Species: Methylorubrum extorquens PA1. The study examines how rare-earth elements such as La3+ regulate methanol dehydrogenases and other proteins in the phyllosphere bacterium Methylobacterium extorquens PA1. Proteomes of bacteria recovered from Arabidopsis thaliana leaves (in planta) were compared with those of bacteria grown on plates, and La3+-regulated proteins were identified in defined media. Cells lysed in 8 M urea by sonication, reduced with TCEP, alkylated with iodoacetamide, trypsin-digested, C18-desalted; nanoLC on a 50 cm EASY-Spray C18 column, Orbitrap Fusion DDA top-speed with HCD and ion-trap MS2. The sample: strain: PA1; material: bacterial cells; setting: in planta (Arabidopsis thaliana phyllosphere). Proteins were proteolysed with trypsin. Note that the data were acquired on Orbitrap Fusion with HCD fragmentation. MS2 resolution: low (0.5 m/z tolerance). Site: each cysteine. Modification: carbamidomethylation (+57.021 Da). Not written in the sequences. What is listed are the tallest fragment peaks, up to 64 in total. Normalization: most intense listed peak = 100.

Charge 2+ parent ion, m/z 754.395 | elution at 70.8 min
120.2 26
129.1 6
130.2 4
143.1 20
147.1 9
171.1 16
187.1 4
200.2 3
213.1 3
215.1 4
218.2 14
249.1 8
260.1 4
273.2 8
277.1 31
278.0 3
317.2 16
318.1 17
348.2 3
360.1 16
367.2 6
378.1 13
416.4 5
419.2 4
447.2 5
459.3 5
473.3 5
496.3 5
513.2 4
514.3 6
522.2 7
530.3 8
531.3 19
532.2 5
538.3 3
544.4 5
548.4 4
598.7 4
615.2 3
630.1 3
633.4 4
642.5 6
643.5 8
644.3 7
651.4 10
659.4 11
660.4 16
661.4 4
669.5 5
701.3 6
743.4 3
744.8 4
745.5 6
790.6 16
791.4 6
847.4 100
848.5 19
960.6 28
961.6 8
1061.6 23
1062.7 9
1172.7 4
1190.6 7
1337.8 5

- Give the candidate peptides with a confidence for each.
  AVFETLGMQDVVAK - almost certain, 99%

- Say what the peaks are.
  120.2: immonium F | 129.1: y_1-H2O | 143.1: a_2 | 147.1: y_1 | 171.1: b_2 | 200.2: y_2-H2O | 218.2: y_2 | 317.2: y_3 | 318.1: b_3 | 416.4: y_4 | 419.2: a_4 | 447.2: b_4 | 513.2: y_5-H2O | 514.3: y_5-NH3 | 530.3: b_5-H2O | 531.3: y_5 | 532.2: y_5 isotope | 548.4: b_5 | 633.4: a_6 | 643.5: b_6-H2O | 659.4: y_6 | 660.4: y_12-H2O++ | 661.4: b_6 | 669.5: y_12++ | 745.5: parent-H2O++ | 790.6: y_7 | 791.4: y_7 isotope | 847.4: y_8 | 848.5: y_8 isotope | 960.6: y_9 | 961.6: y_9 isotope | 1061.6: y_10 | 1062.7: y_10 isotope | 1172.7: y_11-H2O | 1190.6: y_11 | 1337.8: y_12

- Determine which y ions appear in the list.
  y1, y2, y3, y4, y5, y6, y7, y8, y9, y10, y11 and y12.

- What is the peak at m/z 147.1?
  m/z 147.1: y_1, the last residue (K), charge 1+.